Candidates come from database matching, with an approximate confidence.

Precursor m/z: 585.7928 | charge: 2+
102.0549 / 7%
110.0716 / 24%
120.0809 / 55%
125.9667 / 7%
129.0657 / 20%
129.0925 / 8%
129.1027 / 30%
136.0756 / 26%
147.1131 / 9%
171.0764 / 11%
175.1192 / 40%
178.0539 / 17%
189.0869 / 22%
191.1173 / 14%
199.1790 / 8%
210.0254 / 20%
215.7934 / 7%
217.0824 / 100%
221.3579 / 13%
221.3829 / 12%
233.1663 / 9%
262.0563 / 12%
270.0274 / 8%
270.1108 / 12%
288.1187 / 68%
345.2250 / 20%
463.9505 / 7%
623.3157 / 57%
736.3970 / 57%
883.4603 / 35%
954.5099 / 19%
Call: TDAFIYDAVR
Probability: 0.99
Mods: none
Share of listed intensity explained: 68%
Fragment assignments:
102.0549 / 7% [?]
110.0716 / 24% [?]
120.0809 / 55% [Imm-F]
125.9667 / 7% [?]
129.0657 / 20% [?]
129.0925 / 8% [?]
129.1027 / 30% [?]
136.0756 / 26% [Imm-Y]
147.1131 / 9% [?]
171.0764 / 11% [?]
175.1192 / 40% [y_1]
178.0539 / 17% [?]
189.0869 / 22% [a_2]
191.1173 / 14% [?]
199.1790 / 8% [?]
210.0254 / 20% [?]
215.7934 / 7% [?]
217.0824 / 100% [b_2]
221.3579 / 13% [?]
221.3829 / 12% [?]
233.1663 / 9% [?]
262.0563 / 12% [?]
270.0274 / 8% [?]
270.1108 / 12% [b_3-H2O]
288.1187 / 68% [b_3]
345.2250 / 20% [y_3]
463.9505 / 7% [?]
623.3157 / 57% [y_5]
736.3970 / 57% [y_6]
883.4603 / 35% [y_7]
954.5099 / 19% [y_8]

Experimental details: Cleavage enzyme: trypsin. Instrument of acquisition: Orbitrap Fusion. Fragment peaks have been charge-reduced to 1+ wherever their charge could be determined.